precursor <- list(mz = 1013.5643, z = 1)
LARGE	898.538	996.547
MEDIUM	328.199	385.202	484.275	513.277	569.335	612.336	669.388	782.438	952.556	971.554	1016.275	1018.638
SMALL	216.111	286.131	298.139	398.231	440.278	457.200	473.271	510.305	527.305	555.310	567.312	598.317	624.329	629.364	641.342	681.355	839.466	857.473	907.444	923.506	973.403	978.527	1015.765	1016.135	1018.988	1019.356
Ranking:
  DVAVVAGGLGR [99%]
Chemical formula: C43H76N14O14 | Calculated monoisotopic mass: 1012.5665 Da | Matched intensity: 55% | Bonds covered: 8 of 10 | Taxon: Homo sapiens | Observed mass: 1012.557 Da | Residues whose order the peaks leave open: V2-A3, G8-L9
Fragment annotation:
ion	m/z
b3	286.131
b4	385.202
b5	484.275
y6-NH3	513.277
b6	555.310
b7	612.336
y7	629.364
b9	782.438
b10	839.466
y10	898.538
prec-NH3	996.547

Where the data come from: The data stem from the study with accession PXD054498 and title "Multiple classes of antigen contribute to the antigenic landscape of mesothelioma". Organism: Homo sapiens. Experimental condition: material: pleural effusion cells; clinical group: epithelioid malignant pleural mesothelioma; extract: HLA class I peptides (W6/32 immunoprecipitation). The workflow contained no protease digestion step. Acquired on Bruker Daltonics timsTOF series.